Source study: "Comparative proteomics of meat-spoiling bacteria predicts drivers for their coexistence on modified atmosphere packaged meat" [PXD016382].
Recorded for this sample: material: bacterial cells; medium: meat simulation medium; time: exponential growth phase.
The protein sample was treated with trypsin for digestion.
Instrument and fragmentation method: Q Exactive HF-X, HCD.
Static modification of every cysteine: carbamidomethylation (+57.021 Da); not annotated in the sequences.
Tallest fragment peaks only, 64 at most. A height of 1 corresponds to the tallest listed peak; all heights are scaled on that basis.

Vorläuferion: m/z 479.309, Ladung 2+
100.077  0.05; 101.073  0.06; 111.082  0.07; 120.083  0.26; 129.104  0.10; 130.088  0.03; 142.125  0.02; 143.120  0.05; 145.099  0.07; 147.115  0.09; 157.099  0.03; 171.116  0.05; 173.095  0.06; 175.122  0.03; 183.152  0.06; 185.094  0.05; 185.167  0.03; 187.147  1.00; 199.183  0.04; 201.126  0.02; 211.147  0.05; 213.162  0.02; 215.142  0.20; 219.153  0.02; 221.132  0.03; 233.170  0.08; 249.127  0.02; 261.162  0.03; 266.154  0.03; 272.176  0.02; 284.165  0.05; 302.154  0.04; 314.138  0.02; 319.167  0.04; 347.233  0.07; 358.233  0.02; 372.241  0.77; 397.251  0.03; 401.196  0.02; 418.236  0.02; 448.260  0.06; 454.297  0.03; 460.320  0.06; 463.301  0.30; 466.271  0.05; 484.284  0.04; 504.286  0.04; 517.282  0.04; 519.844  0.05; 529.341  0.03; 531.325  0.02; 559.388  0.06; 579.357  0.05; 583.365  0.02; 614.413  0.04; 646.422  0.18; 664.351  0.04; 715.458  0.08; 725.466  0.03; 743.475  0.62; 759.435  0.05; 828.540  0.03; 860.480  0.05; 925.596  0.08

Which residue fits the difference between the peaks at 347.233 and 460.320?
The residue matching the gap of 113.087 is leucine or isoleucine (L/I), residue mass 113.084.

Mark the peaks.
y1 at 147.115, y3 at 347.233, y4 at 460.320, y5 at 559.388, y6 at 646.422, y7 at 743.475, y7 2+ at 372.241, b2 at 215.142, y1-H2O at 129.104, y1-NH3 at 130.088, y7-H2O at 725.466, a2 at 187.147, int. PS-CO at 157.099, int. LP-CO at 183.152, int. PS at 185.094, int. VL-CO at 185.167, int. LS at 201.126, int. LP at 211.147, int. VL at 213.162, int. PSV-H2O at 266.154, int. PSV at 284.165, int. LPSV at 397.251, int. PSVLS at 484.284

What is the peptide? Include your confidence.
#1 TLPSVLSIK: 0.99

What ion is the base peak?
m/z 187.147 is assigned as a2, that is, the first 2 residues (TL), charge 1+, minus CO.

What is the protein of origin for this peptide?
ABC transporter ATP-binding protein (RAK27_04430, A0AAW9JQN3, Carnobacterium maltaromaticum), residues 3 to 11.